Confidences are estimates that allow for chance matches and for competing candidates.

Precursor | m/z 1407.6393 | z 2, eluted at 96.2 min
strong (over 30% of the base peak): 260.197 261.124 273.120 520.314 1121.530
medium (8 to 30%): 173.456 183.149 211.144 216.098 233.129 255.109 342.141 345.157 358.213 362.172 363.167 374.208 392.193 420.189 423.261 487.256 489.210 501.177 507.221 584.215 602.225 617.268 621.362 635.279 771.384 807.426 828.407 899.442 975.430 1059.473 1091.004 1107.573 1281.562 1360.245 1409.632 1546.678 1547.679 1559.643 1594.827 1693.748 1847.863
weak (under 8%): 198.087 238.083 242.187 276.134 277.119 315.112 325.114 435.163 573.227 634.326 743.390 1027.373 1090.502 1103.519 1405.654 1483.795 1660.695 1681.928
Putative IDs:
1) GSQFSQPLFEFHGAC[Carbamidomethyl]PGC[Carbamidomethyl]GETPYIK (prob. 0.99)
Precursor mass error: +2.2 ppm
Identified fragments: 183.149 [int. PL-CO], 198.087 [int. SQ-H2O], 211.144 [int. PL], 216.098 [int. SQ], 233.129 [int. PY-CO], 242.187 [y2-H2O], 255.109 [b3-H2O], 260.197 [y2], 261.124 [int. PY], 273.120 [b3], 276.134 [int. QF], 277.119 [int. FE], 315.112 [int. C[Carbamidomethyl]PG], 345.157 [int. SQF-H2O], 358.213 [int. PLF], 362.172 [int. TPY], 363.167 [int. SQF], 374.208 [int. PYI], 392.193 [a4], 420.189 [b4], 423.261 [y3], 487.256 [int. PLFE], 489.210 [b5-H2O], 501.177 [int. PGC[Carbamidomethyl]GE], 507.221 [b5], 520.314 [y4], 602.225 [int. PGC[Carbamidomethyl]GET], 617.268 [b6-H2O], 621.362 [y5], 634.326 [int. PLFEF], 635.279 [b6], 771.384 [int. PLFEFH], 807.426 [y7], 1090.502 [y19²⁺], 1091.004 [y19²⁺ 13C], 1103.519 [b10-H2O], 1121.530 [b10], 1281.562 [y11], 1405.654 [b12], 1409.632 [y13], 1546.678 [y14], 1547.679 [y14 13C], 1693.748 [b15]

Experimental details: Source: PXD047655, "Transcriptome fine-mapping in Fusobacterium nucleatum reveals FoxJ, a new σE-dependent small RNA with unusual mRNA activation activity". The sample derives from Fusobacterium nucleatum subsp. nucleatum ATCC 23726. Digest: trypsin. The spectra come from Orbitrap Fusion, and fragmentation was by HCD.